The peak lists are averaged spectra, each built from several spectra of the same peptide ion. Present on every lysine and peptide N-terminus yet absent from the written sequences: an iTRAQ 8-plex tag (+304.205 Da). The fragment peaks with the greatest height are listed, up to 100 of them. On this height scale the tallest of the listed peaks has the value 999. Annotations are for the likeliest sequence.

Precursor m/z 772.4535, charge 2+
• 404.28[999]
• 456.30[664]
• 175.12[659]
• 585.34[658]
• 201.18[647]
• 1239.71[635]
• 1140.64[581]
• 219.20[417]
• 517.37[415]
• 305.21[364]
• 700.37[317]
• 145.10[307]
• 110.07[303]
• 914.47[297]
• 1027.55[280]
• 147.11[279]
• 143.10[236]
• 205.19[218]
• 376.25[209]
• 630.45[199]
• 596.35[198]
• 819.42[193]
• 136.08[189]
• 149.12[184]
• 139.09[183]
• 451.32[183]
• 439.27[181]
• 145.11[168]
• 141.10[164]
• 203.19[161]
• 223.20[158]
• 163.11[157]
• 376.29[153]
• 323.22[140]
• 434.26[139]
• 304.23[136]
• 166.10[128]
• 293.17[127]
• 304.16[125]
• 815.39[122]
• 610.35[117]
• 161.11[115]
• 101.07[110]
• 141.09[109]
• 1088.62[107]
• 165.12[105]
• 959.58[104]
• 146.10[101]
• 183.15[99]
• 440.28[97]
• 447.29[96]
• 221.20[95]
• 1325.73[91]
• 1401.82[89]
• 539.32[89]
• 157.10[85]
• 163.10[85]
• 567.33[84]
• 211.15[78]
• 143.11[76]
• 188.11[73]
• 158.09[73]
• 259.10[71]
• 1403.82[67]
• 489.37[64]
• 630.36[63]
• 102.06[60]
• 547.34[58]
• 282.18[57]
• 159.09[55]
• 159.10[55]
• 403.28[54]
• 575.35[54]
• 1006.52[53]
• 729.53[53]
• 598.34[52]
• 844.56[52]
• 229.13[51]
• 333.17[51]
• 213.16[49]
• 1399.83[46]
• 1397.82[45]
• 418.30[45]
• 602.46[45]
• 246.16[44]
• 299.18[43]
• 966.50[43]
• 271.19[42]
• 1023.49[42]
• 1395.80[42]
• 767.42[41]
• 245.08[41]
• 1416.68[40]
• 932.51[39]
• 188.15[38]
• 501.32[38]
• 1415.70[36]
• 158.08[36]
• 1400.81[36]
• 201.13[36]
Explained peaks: 102.06 = immonium E | 158.09 = y1-NH3 | 175.12 = y1 | 183.15 = int PL-CO | 211.15 = int PL | 213.16 = int IV | 229.13 = y2-NH3 | 245.08 = int DE | 246.16 = y2 | 282.18 = int PLA | 305.21 = intact tag | 376.29 = a1 | 404.28 = b1 | 439.27 = y4-NH3 | 440.28 = y4-NH3 13C | 456.30 = y4 | 489.37 = a2 | 517.37 = b2 | 567.33 = y5-H2O | 585.34 = y5 | 602.46 = a3 | 630.45 = b3 | 700.37 = y6 | 729.53 = b4 | 815.39 = y7 | 844.56 = b5 | 914.47 = y8 | 959.58 = b6 | 1027.55 = y9 | 1088.62 = b7 | 1140.64 = y10
Matches:
  VLIVDDEPLAR (prob. 0.99)
Elemental formula: C62[13C]7H118N17[15N]O21
Cleavages seen: 9 of 10
Protein match: Transcriptional regulatory protein BtsR (btsR, P0AFT5)
Location: 4-14

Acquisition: The sample comes from Escherichia coli. For these spectra the fragmentation method was HCD.